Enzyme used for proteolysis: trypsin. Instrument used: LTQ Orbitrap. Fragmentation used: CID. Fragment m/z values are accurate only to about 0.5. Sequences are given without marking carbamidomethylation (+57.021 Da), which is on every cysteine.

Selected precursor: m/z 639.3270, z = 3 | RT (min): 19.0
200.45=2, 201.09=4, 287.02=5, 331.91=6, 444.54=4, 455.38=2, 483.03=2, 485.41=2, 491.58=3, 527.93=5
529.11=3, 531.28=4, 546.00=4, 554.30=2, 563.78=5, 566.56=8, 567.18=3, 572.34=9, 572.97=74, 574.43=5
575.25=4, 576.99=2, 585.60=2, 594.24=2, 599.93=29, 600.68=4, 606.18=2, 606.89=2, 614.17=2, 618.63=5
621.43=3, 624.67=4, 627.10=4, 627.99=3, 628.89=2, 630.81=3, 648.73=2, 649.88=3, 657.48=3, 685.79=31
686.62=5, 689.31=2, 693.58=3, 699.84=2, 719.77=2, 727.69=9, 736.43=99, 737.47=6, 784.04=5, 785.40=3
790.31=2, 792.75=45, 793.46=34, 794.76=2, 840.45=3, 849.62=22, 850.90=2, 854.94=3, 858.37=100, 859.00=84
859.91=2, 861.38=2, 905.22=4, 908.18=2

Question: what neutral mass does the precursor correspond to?
1914.959 Da, found by subtracting 1.00728 from the m/z and multiplying the difference by 3.

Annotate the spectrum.
790.31 (y8), 905.22 (y9), 599.93 (y11^2+), 685.79 (y13^2+), 736.43 (y14^2+), 792.75 (y15^2+), 858.37 (y16^2+), 572.34 (y16^3+), 201.09 (b2), 331.91 (b3), 546.00 (b5), 563.78 (b10^2+), 614.17 (b11^2+), 785.40 (b15^2+), 566.56 (y16-H2O^3+), 727.69 (y14-NH3^2+ or y14-H2O^2+), 849.62 (y16-H2O^2+ or y16-NH3^2+)

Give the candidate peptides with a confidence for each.
TVMITGDHRDTASAIATR
Assignment confidence: secure, 99%

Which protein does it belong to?
P-type Ca(2+) transporter (C8U37_10563, A0A2T5IMW7), residues 540 to 557.